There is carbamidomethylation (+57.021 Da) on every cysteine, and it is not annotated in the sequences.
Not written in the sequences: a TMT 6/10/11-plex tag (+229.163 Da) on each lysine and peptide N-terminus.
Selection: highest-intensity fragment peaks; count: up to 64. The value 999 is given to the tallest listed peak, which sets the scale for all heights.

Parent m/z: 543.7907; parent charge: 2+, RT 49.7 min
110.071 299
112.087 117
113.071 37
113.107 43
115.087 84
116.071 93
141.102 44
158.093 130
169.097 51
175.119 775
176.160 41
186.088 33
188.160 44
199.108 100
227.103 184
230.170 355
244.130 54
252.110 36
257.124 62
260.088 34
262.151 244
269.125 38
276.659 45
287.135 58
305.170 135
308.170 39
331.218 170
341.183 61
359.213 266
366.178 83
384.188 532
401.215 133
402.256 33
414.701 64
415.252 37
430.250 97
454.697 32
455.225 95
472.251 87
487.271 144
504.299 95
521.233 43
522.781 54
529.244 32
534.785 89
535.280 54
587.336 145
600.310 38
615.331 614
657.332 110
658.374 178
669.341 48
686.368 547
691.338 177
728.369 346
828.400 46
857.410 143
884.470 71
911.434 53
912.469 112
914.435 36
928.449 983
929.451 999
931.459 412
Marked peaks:
* 175.119 = y1
* 401.215 = y3
* 472.251 = y4
* 600.310 = y5
* 657.332 = y6
* 728.369 = y7
* 359.213 = b1
* 430.250 = b2
* 487.271 = b3
* 615.331 = b4
* 686.368 = b5
* 912.469 = b7
* 158.093 = y1-NH3
* 287.135 = y2-NH3
* 384.188 = y3-NH3
* 455.225 = y4-NH3
* 669.341 = b5-NH3
* 331.218 = a1
* 402.256 = a2
* 587.336 = a4
* 658.374 = a5
* 884.470 = a7
* 534.785 = prec-H2O²⁺
* 535.280 = prec-NH3²⁺
* 141.102 = AP-CO internal
* 169.097 = AP internal
* 186.088 = GQ internal
* 199.108 = PE-CO internal
* 227.103 = PE internal
* 257.124 = AGQ internal
* 112.087 = Imm-R-NH3
* 230.170 = whole tag
Ranking:
1. EAGQAPER (prob. 99%)
Monoisotopic mass: 1085.5668 Da
Precursor error: +0.0 ppm
Intensity explained: 56%
Cleavages seen: 6 of 7
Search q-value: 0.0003
Neutral mass: 1085.567 Da
Order not shown by the fragments: P6-E7

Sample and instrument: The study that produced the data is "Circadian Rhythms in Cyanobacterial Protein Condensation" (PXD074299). The biological material was derived from Synechococcus elongatus PCC 7942 = FACHB-805. Sample details: strain: PCC 7942; time: dawn; extract: insoluble pellet fraction. Enzyme: trypsin. Setup: Orbitrap Fusion Lumos, HCD.